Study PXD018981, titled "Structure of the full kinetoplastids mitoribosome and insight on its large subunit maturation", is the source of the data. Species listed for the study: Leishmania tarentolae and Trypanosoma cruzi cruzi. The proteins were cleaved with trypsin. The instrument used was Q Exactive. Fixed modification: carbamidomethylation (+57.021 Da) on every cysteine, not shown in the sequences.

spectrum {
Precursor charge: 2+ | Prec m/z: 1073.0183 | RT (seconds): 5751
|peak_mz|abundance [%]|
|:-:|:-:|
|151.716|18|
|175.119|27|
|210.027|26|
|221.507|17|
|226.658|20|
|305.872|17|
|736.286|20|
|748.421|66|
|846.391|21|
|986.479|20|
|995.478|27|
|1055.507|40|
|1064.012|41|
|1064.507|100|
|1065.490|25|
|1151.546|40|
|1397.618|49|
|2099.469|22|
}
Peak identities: {"y1": 175.119, "y6": 748.421, "b10": 1151.546, "b12": 1397.618, "prec-H2O++": 1064.012, "prec-NH3++": 1064.507}
First choice: TSRVPFQGYDMDRFAAQR
Probability: 60%